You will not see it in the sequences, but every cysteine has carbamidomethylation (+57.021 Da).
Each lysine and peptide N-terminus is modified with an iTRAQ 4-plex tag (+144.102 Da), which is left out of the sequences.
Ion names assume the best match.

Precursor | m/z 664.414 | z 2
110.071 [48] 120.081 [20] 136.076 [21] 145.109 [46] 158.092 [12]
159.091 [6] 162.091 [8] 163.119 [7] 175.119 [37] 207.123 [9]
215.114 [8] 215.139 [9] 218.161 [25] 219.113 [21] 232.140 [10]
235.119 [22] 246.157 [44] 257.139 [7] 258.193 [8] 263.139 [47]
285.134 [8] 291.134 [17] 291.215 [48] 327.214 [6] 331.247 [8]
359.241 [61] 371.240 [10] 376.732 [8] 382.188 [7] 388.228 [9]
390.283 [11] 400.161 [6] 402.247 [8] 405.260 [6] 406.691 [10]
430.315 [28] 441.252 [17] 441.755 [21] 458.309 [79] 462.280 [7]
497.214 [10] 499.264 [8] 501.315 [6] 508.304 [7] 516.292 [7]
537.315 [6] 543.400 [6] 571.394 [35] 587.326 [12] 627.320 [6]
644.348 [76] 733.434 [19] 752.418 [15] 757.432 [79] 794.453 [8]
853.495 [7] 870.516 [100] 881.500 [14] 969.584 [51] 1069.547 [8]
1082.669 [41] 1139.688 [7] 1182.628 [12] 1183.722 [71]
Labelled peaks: 145.109 -> intact tag, 158.092 -> y1-NH3, 175.119 -> y1, 215.114 -> y2-NH3, 218.161 -> a1, 232.140 -> y2, 246.157 -> b1, 331.247 -> a2, 359.241 -> b2, 388.228 -> y4, 430.315 -> a3, 458.309 -> b3, 499.264 -> y5-NH3, 516.292 -> y5, 543.400 -> a4, 571.394 -> b4, 587.326 -> y6, 627.320 -> y7-NH3, 644.348 -> y7, 757.432 -> y8, 853.495 -> y9-NH3, 870.516 -> y9, 969.584 -> y10, 1082.669 -> y11
Proposed sequence: TLVLIGAQGVGR
Probability correct: 0.99
Matched intensity: 57% | Bonds covered: 10 of 11 | Precursor neutral mass: 1326.813 Da

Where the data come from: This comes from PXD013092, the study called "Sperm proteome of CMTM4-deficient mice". Taxonomy: Mus musculus. Pooled sperm proteins reduced with DTT, alkylated with iodoacetamide, trypsin digested overnight, iTRAQ labelled; analysed on a Q Exactive. Recorded for this sample: material: sperm; itraq mix: Cmtm4 knockout and wild type. Digestion was done with trypsin. These spectra were measured on Q Exactive.